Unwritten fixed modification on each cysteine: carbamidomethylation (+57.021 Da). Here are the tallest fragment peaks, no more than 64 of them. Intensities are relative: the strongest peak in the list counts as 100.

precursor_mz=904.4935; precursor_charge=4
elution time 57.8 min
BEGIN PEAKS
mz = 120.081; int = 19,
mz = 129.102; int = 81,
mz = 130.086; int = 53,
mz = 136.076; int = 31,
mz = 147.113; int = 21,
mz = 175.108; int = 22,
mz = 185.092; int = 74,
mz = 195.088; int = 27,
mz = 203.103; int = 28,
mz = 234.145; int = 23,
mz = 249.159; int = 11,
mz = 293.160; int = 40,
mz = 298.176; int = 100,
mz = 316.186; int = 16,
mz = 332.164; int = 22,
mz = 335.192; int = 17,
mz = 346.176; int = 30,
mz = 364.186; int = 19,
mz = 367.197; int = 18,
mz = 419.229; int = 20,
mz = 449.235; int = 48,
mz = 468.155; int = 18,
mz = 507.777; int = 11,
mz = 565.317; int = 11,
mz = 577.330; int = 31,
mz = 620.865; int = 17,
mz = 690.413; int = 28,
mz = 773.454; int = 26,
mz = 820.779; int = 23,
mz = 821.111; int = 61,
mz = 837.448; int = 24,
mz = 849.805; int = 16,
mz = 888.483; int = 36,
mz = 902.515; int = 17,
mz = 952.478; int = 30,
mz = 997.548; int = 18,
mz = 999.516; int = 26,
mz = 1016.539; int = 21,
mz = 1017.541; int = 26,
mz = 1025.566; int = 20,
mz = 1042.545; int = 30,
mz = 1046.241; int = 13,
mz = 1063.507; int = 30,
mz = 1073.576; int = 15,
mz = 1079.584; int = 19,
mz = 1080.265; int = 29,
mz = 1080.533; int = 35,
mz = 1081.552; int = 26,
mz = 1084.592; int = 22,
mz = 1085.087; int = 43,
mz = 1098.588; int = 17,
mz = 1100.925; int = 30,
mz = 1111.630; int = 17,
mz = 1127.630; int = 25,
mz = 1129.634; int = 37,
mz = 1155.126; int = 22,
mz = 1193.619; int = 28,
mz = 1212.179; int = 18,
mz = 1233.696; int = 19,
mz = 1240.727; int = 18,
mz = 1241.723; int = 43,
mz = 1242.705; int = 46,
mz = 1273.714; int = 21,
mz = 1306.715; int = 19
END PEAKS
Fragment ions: 147.113 [y1] | 234.145 [y2] | 335.192 [y3] | 449.235 [y4] | 577.330 [y5] | 690.413 [y6] | 837.448 [y7] | 419.229 [y7²⁺] | 952.478 [y8] | 1080.533 [y9] | 1193.619 [y10] | 1306.715 [y11] | 1273.714 [y21²⁺] | 1046.241 [y26³⁺] | 203.103 [b2] | 316.186 [b3] | 1098.588 [b18²⁺] | 1155.126 [b19²⁺] | 129.102 [y1-H2O] | 130.086 [y1-NH3] | 773.454 [y7-CH4SO] | 888.483 [y8-CH4SO] | 1016.539 [y9-CH4SO] | 1063.507 [y9-NH3] | 1242.705 [y11-CH4SO] | 185.092 [b2-H2O] | 298.176 [b3-H2O] | 175.108 [a2] | 332.164 [internal SLM] | 346.176 [internal LYS-H2O] | 364.186 [internal LYS] | 120.081 [immonium F] | 136.076 [immonium Y] | 1017.541 [y9-CH4SO 13C]
Call: TTLYSLMMKPIQRFPQFILLLQDM[Oxidation]LKNTSK
Match confidence: almost certain
Chemical formula: C165H272N40O44S3 | Theoretical neutral mass: 3613.9438 Da | Precursor error: +0.3 ppm | Stretches of unproven order: S5-K9, P10-I18

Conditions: Sample: Homo sapiens. Protease: trypsin. Fragmentation was done with HCD.